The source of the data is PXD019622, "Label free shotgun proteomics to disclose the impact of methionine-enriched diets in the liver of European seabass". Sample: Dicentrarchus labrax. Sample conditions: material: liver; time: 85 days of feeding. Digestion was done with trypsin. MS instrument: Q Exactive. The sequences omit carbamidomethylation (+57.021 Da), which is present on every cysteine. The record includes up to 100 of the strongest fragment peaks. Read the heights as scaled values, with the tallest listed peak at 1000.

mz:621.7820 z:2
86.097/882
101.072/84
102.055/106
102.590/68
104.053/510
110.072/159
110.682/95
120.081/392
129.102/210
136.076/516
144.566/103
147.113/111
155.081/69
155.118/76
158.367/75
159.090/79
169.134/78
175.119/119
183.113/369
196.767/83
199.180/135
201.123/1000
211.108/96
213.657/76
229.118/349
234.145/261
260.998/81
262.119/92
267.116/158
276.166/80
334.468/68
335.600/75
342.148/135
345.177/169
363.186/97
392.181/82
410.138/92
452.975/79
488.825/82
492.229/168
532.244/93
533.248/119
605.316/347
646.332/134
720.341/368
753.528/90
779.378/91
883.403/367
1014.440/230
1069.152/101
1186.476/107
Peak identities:
y1 +K 147.113
y2 +S 234.145
y3 +E 363.186
y4 +E 492.229
y5 +L 605.316
y6 +D 720.341
y7 +Y 883.403
y8 +M 1014.440
b2 +EV 229.118
y1-H2O 129.102
y3-H2O 345.177
b2-H2O 211.108
b3-H2O 342.148
a1 102.055
a2 201.123
int YDL 392.181
int MYD 410.138
immonium L/I 86.097
immonium M 104.053
immonium Y 136.076
Ranked matches:
1. EVMYDLEESK, probability 99%
Modified residues: none | Monoisotopic mass: 1241.5486 Da | Mass error: +0.7 ppm | Matched intensity: 63% | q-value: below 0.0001 | From protein: AMP deaminase (ampd2a, A0A8C4I0F2) | Protein positions: 591-600 | Species: Dicentrarchus labrax